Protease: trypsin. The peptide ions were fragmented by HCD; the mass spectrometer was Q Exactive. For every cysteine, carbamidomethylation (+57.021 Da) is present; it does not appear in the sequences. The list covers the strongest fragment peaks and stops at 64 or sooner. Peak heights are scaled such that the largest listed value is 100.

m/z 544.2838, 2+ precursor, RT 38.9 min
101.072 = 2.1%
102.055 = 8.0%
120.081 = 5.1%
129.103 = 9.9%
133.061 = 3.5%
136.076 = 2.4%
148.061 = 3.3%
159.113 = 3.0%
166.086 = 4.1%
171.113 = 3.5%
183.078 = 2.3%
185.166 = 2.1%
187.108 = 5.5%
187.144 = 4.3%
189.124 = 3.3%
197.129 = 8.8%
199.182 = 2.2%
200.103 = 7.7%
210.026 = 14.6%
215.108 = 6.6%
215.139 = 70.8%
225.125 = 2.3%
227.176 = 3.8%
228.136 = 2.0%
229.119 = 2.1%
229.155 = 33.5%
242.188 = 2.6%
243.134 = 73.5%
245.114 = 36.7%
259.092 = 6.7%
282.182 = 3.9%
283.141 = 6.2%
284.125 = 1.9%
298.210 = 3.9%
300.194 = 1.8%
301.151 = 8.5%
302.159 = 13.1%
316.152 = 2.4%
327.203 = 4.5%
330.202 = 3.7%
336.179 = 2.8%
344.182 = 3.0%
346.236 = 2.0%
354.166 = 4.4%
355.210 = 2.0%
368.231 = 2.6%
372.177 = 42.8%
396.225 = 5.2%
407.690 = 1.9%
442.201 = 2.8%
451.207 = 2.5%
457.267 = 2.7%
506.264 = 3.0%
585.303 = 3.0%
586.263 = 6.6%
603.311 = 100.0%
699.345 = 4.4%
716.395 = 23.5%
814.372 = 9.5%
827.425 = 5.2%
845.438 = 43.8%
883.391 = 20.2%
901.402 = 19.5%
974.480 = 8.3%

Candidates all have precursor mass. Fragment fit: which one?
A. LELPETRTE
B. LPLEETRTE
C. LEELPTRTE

C fits best.

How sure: high
Fragment annotation: 603.31 [y5] | 243.13 [b2] | 215.14 [a2] | 845.44 [y7] | 372.18 [b3] | 716.40 [y6] | 302.16 [y5++] | 974.48 [y8] | 102.06 [imm. E] | 259.09 [internal-EE] | 827.43 [y7-H2O] | 354.17 [b3-H2O] | 148.06 [y1] | 585.30 [y5-H2O] | 344.18 [a3] | 225.13 [b2-H2O] | 355.21 [internal-PTR]